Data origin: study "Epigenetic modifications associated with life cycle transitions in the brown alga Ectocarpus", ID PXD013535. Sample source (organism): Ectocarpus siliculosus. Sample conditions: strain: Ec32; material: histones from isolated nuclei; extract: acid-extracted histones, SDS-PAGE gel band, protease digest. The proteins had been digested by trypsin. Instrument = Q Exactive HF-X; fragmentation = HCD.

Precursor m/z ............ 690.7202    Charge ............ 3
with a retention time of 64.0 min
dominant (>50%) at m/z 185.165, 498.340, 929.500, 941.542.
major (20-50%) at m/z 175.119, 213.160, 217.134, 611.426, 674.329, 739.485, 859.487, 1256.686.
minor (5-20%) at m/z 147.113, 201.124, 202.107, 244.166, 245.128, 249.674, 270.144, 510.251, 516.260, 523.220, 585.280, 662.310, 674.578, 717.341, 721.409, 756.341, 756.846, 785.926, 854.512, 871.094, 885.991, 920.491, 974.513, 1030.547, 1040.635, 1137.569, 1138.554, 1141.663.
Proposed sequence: VISSIEGKDTVSDQLPLIR - 0.99
Mods: none
Calculated monoisotopic mass: 2069.1368 Da
Organism: Ectocarpus siliculosus
Residues whose order the peaks leave open: V1-I2, S4-I5, G7-K8, P16-I18
Labelled peaks: y1 (175.119) | a2 (185.165) | IS internal (201.124) | b2 (213.160) | y4++ (249.674) | y4 (498.340) | y5 (611.426) | y13++ (721.409) | y6 (739.485) | y14++ (785.926) | y7 (854.512) | y16++ (885.991) | y17-H2O++ (920.491) | b9 (929.500) | y8 (941.542) | b10 (1030.547) | y10 (1141.663) | y11 (1256.686)